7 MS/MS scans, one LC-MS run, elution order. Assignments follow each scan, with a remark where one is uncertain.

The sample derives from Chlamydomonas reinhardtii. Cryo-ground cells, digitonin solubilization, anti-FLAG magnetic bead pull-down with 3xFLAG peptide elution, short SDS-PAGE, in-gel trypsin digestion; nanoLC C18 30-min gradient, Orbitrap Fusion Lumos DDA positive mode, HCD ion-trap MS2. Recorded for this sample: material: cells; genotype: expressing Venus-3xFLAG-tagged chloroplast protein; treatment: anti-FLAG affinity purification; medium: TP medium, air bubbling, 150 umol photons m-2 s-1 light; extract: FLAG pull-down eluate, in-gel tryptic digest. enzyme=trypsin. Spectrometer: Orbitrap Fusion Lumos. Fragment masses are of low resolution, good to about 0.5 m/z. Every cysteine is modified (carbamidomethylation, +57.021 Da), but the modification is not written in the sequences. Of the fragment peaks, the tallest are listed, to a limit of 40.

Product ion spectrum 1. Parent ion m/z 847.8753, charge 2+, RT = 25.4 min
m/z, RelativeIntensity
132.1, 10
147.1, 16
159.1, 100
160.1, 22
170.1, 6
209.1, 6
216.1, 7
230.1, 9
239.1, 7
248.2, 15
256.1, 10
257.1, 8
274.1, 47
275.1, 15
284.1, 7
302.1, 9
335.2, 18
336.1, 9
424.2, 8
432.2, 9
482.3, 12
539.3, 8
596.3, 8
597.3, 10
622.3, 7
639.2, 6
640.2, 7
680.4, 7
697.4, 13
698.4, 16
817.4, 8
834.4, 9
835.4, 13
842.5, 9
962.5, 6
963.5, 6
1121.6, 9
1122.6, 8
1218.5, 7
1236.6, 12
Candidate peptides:
* TGDWNGTGAHTN(+0.98)FSTK	85%
* TGDWN(+0.98)GTGAHTNFSTK	5%
Molecular formula: C72H103N21O27; Precursor error: +1.7 ppm; Measured neutral mass: 1693.736 Da
Fragment matches (best match): y1 147.1, y2 248.2, y3 335.2, y4 482.3, y5 597.3, y6 698.4, y7 835.4, y9 963.5, y11 1121.6, b3 274.1, y2-H2O 230.1, y6-H2O 680.4, y7-H2O 817.4, y12-NH3 1218.5, b3-H2O 256.1, b9-H2O 842.5, a4 432.2, y11 M+1 1122.6

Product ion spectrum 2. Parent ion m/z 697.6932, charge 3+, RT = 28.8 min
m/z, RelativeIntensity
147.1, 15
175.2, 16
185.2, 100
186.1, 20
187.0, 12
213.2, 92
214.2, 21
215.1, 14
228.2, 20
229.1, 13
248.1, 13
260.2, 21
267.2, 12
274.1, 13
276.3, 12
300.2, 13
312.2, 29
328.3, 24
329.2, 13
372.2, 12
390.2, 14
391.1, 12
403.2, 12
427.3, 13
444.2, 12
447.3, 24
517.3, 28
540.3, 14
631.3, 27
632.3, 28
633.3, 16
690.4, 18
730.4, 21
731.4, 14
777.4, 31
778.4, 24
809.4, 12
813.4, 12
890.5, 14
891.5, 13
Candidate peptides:
* VLVIDVNSTNGTM(+15.99)VN(+0.98)GAEIK	40%
* VLVIDVNSTN(+0.98)GTM(+15.99)VNGAEIK	35%
* VLVIDVN(+0.98)STNGTM(+15.99)VNGAEIK	5%
Species: Chlamydomonas reinhardtii; Measured neutral mass: 2090.058 Da
Fragment matches (best match): y1 147.1, y2 260.2, y5 517.3, y6 632.3, y7 731.4, y17++ 890.5, b2 213.2, b3 312.2, b5 540.3, b14++ 730.4, y3-NH3 372.2, a2 185.2

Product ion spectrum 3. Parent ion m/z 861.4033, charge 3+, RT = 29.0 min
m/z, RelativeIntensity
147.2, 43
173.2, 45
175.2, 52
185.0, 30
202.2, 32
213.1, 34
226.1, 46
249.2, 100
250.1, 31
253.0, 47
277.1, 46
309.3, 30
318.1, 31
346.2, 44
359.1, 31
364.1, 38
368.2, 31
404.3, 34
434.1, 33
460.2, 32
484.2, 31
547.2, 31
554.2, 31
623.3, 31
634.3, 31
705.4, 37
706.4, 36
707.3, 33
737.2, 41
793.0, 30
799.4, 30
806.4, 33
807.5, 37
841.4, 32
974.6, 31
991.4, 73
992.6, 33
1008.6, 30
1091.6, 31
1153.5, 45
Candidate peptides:
* LYSIASSRYGDDFDGQTASLCVR as its M+1 isotope	85%
* LYSIASSRYGDDFDGQ(+0.98)TASLCVR	5%
Molecular formula: C110H169N31O39S; Measured neutral mass: 2581.188 Da (M+1 peak)
Fragment matches (best match): y1 175.2, y3 434.1, y4 547.2, y5 634.3, y6 705.4, y7 806.4, y9 991.4, y21++ 1153.5, b2 277.1, b3 364.1, b18++ 974.6, y18-H2O++ 1008.6, b3-H2O 346.2, y9 M+1 992.6

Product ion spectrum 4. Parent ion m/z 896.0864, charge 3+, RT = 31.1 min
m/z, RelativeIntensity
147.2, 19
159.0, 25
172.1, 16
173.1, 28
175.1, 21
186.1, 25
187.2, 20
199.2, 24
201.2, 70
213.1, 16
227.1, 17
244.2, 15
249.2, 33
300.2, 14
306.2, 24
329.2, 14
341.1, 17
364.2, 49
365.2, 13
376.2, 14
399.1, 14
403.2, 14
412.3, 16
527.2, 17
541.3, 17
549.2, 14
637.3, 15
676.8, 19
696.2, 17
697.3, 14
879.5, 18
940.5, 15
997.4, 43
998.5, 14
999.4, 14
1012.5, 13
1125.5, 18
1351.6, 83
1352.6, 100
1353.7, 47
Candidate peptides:
* AEYIWADGNEGKPEKGMIFNEMR as its M+1 isotope	98%
Molecular formula: C118H177N31O37S2; Measured neutral mass: 2685.237 Da (M+1 peak)
Fragment matches: y1 175.1, y2 306.2, y4 549.2, y5 696.2, y7 940.5, y8 997.4, y9 1125.5, y11 1351.6, y11++ 676.8, y18++ 1012.5, b2 201.2, b3 364.2, a2 173.1, Imm-W 159.0, b3 M+1 365.2, y8 M+1 998.5

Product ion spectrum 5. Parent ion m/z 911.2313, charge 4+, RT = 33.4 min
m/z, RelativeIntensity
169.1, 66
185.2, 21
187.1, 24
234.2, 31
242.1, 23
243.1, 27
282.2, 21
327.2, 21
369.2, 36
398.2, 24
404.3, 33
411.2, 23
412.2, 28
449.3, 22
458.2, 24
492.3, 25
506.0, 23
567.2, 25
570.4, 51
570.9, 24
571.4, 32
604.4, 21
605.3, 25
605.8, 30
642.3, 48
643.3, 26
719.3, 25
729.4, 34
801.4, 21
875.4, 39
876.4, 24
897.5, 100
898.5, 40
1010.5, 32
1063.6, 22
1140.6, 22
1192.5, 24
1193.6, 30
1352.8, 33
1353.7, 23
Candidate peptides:
* KTVELASPALEAAAPAISN(+0.98)TVSDVLESTGVDLSAVSK	85%
* KTVELASPALEAAAPAISNTVSDVLESTGVDLSAVSK as its M+1 isotope	5%
Molecular formula: C157H265N39O59; Precursor error: +0.7 ppm; Measured neutral mass: 3640.896 Da
Fragment matches (best match): y2 234.2, y4 404.3, y6 604.4, y7 719.3, y9 875.4, y11 1063.6, y12 1192.5, b4 458.2, b6 642.3, b7 729.4, b9 897.5, b9++ 449.3, b10 1010.5, b10++ 506.0, b11++ 570.4, b12++ 605.8, b14 1352.8, y8-NH3 801.4, b12-NH3 1193.6, b6 M+1 643.3, y9 M+1 876.4, b9 M+1 898.5, b14 M+1 1353.7

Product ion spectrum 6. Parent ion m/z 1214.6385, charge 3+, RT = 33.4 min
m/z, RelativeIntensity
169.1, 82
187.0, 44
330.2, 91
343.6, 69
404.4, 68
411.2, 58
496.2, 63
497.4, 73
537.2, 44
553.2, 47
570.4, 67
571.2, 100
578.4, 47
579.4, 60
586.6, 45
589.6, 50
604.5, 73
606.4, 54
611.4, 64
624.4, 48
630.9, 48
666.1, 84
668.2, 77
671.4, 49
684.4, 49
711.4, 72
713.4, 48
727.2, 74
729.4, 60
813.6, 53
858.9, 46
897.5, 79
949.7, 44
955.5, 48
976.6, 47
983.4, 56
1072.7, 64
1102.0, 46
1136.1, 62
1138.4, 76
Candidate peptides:
* KTVELASPALEAAAPAISN(+0.98)TVSDVLESTGVDLSAVSK	40%
Measured neutral mass: 3640.894 Da
Fragment matches: y4 404.4, y6 604.5, y10 976.6, b5 571.2, b7 729.4, b9 897.5, b11++ 570.4

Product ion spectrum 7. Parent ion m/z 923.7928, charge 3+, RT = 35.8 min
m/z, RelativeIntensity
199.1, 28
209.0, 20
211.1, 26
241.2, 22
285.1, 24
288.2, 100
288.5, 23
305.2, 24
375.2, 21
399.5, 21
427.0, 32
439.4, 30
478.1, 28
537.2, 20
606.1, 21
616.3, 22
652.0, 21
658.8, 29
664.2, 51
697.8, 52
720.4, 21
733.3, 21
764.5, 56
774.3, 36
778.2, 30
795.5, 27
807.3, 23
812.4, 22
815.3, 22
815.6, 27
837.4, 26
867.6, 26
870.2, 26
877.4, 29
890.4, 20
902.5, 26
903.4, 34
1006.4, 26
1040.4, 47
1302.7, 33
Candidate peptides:
* GYAGDM(+15.99)TSAVALDTVVNDASSVLIDIR	30%
* GYAGDM(+15.99)TSAVALNTVVN(+0.98)DASSVLIDIR	25%
Measured neutral mass: 2768.357 Da
Fragment matches (best match): y2 288.2, y7 815.6, y8 902.5, b9 870.2, b11 1040.4, b18-H2O++ or b18-NH3++ 890.4